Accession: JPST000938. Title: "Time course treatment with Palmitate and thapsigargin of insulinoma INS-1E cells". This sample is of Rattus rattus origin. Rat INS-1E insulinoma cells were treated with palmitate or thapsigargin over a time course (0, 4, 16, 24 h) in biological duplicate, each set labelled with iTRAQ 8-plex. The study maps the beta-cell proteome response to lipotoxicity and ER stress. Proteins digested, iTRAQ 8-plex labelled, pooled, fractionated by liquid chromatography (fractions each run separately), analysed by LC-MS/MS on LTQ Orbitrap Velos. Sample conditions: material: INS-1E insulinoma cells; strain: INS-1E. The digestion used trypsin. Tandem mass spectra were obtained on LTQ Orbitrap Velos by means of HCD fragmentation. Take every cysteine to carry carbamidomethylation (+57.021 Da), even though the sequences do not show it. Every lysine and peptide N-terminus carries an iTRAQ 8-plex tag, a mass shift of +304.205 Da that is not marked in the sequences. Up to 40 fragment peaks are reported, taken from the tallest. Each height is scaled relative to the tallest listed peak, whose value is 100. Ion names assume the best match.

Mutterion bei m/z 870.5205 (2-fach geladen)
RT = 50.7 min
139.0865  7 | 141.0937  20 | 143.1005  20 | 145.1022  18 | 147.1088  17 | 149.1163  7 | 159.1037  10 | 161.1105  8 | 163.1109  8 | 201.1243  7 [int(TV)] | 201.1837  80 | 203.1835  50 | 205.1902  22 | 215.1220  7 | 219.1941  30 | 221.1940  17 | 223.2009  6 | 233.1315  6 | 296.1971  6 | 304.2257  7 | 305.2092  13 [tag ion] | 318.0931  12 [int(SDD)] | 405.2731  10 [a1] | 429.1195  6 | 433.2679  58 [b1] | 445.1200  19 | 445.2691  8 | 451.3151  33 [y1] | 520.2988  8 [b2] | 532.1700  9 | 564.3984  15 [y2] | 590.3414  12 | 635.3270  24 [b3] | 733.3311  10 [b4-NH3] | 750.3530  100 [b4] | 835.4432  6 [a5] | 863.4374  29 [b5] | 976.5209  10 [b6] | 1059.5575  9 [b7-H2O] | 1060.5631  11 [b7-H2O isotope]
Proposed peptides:
1. QSDDILTVLK (almost certain)
Modifications: only the fixed ones | Molecular formula: C63[13C]14H134N18[15N]2O24 | Precursor error: -1.5 ppm | Bonds covered: 8 of 9 | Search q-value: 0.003 | Measured neutral mass: 1739.026 Da | Residues whose order the peaks leave open: T7-V8